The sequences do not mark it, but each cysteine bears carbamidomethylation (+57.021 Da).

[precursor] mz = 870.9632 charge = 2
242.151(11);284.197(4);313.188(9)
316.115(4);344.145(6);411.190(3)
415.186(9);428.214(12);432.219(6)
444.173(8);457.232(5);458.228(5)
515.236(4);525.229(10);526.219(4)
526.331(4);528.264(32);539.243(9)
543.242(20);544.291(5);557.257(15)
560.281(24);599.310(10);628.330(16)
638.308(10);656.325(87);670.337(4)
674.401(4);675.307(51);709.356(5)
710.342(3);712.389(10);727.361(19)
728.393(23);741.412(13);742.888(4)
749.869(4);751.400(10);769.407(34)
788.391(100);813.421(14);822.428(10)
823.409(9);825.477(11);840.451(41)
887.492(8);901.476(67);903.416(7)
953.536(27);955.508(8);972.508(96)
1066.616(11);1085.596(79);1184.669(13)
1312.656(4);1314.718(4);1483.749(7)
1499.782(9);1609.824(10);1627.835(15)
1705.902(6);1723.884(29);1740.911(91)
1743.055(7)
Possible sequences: {"IQADEVIAILDQEQR": "99%"}
Modifications: none
Calculated mass: 1739.9054 Da
Backbone bonds with an ion: 12 of 14
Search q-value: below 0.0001
From protein: Prolyl 3-hydroxylase 2 (P3h2, Q8CG71)
Position in protein: 676-690
Observed mass: 1739.912 Da
Order taken from the database: E13-R15
Identified fragments: 242.151 b2+; 284.197 int VIA; 313.188 b3+; 316.115 int ADE; 344.145 int DEV; 411.190 b4-NH3+; 415.186 int ADEV; 428.214 b4+; 432.219 y3+; 444.173 int QADE; 457.232 int DEVI; 539.243 b5-H2O+; 557.257 b5+; 560.281 y4+; 628.330 a6+; 638.308 b6-H2O+; 656.325 b6+; 675.307 y5+; 741.412 a7+; 751.400 b7-H2O+; 769.407 b7+; 788.391 y6+; 822.428 b8-H2O+; 840.451 b8+; 901.476 y7+; 953.536 b9+; 972.508 y8+; 1066.616 b10+; 1085.596 y9+; 1184.669 y10+; 1499.782 y13+; 1609.824 y14-H2O+; 1627.835 y14+; 1740.911 parent+

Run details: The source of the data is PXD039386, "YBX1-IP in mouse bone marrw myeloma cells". Derived from Mus musculus. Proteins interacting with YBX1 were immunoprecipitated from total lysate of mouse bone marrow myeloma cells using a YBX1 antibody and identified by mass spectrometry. Sample details: material: bone marrow myeloma cells; treatment: immunoprecipitation with anti-YBX1 antibody; extract: YBX1 immunoprecipitate, in-gel trypsin digest. Proteins were digested with trypsin. Which instrument and fragmentation? Q Exactive HF and CID.